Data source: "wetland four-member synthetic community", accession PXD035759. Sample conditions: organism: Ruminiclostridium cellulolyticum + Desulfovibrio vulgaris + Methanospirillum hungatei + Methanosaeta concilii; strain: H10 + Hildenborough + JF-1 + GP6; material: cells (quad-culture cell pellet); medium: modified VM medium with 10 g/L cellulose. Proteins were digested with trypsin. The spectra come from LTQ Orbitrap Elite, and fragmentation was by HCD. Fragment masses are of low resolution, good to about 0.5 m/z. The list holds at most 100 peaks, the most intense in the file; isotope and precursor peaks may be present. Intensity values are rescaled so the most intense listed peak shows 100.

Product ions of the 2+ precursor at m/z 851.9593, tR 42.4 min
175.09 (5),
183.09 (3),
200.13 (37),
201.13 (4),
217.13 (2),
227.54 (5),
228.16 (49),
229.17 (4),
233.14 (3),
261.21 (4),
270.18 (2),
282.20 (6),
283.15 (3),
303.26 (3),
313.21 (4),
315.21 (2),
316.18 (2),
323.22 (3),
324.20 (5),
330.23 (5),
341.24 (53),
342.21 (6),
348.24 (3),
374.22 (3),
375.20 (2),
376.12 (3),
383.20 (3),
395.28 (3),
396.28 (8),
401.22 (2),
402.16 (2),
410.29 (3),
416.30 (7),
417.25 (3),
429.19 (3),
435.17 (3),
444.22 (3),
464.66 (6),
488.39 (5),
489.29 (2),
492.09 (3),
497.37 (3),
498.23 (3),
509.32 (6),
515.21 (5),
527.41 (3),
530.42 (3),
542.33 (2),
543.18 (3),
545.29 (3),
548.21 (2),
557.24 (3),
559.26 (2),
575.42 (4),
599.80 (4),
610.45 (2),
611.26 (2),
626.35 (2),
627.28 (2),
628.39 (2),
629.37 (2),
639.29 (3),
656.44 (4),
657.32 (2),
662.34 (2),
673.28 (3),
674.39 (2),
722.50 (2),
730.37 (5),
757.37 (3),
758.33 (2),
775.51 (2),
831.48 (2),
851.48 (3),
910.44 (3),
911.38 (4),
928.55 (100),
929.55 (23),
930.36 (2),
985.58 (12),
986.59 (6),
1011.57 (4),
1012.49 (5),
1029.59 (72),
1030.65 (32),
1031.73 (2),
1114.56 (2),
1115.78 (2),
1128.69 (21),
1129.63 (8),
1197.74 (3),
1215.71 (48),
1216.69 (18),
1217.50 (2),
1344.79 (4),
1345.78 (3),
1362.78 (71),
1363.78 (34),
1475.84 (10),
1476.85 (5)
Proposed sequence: NLIFSVTPTGQELQR (confidence 99%)
Modified residues: none
Chemical formula: C75H123N21O24
Backbone bonds with an ion: 12 of 14
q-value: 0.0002
Source protein: Extracellular solute-binding protein family 5 (Ccel_1768, B8I2X6)
Measured neutral mass: 1701.904 Da
Residues the ladder does not order: N1-L2, G10-Q11
Ion assignments: 175.09 is y(1), 200.13 is a(2), 228.16 is b(2), 303.26 is y(2), 313.21 is a(3), 323.22 is b(3)-H2O, 324.20 is b(3)-NH3, 341.24 is b(3), 416.30 is y(3), 488.39 is b(4), 527.41 is y(4)-H2O, 545.29 is y(4), 575.42 is b(5), 730.37 is y(6), 775.51 is b(7), 831.48 is y(7), 910.44 is y(8)-H2O, 928.55 is y(8), 929.55 is y(8)+i, 1011.57 is y(9)-H2O, 1029.59 is y(9), 1128.69 is y(10), 1129.63 is y(10)+i, 1197.74 is y(11)-H2O, 1215.71 is y(11), 1216.69 is y(11)+i, 1344.79 is y(12)-H2O, 1362.78 is y(12), 1363.78 is y(12)+i, 1475.84 is y(13), 1476.85 is y(13)+i